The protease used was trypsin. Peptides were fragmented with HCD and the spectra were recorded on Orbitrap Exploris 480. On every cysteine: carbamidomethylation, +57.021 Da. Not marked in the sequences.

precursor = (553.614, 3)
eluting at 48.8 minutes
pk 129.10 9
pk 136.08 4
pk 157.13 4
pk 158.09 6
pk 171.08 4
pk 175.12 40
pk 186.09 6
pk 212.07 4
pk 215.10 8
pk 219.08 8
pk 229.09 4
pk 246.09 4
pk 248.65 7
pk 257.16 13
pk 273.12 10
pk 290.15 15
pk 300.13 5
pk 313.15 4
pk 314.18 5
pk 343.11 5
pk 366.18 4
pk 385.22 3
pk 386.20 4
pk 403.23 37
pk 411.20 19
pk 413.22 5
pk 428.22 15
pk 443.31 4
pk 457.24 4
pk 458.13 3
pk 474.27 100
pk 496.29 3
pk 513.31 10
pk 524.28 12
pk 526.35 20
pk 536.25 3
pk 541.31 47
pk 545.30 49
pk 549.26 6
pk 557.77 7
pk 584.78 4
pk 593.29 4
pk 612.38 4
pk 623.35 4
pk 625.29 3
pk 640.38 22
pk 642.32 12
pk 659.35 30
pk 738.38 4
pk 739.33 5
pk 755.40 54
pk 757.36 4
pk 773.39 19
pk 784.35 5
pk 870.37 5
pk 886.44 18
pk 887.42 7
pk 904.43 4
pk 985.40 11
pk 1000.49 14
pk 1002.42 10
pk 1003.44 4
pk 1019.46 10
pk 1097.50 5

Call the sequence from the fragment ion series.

For precursor m/z 553.614 and charge 3+: neutral mass 1657.820 Da.

y ions in order from the C-terminus, measured from water plus a proton (19.018):
y1 175.12: +156.10 = R
y2 290.15: +115.03 = D
y3 403.23: +113.08 = L/I
y4 474.27: +71.04 = A
y5 545.30: +71.03 = A
y6 659.35: +114.05 = N
y7 773.39: +114.04 = N
y8 904.43: +131.04 = M
y9 1019.46: +115.03 = D
Subtract the last y ion from the whole peptide (MH+): 639.37 = unidentified residues

b ladder as read from the N-terminus, with a proton (1.007) as the base:
b(n) 314.18: +313.17 = unidentified residues
b(n) 428.22: +114.04 = N
b(n) 541.31: +113.09 = L/I
b(n) 640.38: +99.07 = V
b(n) 755.40: +115.02 = D
b(n) 886.44: +131.04 = M
b(n) 1000.49: +114.05 = N

Partial sequence: <gap 313.17>NLVDMNNAALDR. Mass does not tell L from I, so L stands for either.

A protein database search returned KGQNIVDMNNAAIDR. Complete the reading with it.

KGQ accounts for the 313.17 gap (calc. 313.175).
Total: 1657.821 Da calculated, 1657.820 Da from the precursor.

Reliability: 99%
Peak labels: y1 175.12, y2 290.15, y3 403.23, y4 474.27, y5 545.30, y6 659.35, y7 773.39, y8 904.43, y9 1019.46, b3 314.18, b4 428.22, b5 541.31, b6 640.38, b7 755.40, b8 886.44, b9 1000.49, b10 2+ 557.77, b11 2+ 593.29, y1-NH3 158.09, y2-NH3 273.12, y3-H2O 385.22, y3-NH3 386.20, y4-NH3 457.24, y6-NH3 642.32, b4-NH3 411.20, b5-NH3 524.28, b6-NH3 623.35, b7-NH3 738.38, b10-NH3 1097.50, b10-NH3 2+ 549.26, b11-NH3 2+ 584.78, a5 513.31, a6 612.38, int(GQ) 186.09, int(VD) 215.10, int(NN) 229.09, int(MN) 246.09, int(GQN) 300.13, int(GQNI) 413.22